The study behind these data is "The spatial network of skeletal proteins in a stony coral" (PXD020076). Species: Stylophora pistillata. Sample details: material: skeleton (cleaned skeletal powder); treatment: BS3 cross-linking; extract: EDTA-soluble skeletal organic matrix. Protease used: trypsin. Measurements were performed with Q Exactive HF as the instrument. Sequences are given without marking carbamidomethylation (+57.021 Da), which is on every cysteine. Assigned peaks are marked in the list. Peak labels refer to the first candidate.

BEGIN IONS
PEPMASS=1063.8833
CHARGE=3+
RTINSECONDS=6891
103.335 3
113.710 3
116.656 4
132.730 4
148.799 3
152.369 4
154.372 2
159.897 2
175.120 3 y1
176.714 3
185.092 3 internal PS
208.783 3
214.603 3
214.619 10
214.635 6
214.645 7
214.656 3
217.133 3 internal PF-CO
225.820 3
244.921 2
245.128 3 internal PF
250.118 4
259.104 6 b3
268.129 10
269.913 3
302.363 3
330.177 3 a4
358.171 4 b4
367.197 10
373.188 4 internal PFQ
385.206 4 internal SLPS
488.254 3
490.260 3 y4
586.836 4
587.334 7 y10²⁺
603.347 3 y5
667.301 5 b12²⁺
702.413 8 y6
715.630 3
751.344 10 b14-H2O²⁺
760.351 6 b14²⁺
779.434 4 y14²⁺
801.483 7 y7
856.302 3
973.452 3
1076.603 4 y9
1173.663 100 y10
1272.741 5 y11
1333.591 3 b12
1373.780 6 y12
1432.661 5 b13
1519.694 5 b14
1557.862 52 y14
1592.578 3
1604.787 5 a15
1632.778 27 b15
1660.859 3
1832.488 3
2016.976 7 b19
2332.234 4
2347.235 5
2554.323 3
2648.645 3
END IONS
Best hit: SGNVGNFWDRAEVSLPSTVPFQVVIESVR
Chance of being right: 99%
Mods: none | Formula: C143H221N39O44 | Error: +0.8 ppm | Explained intensity: 69% | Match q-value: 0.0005 | Neutral mass: 3188.628 Da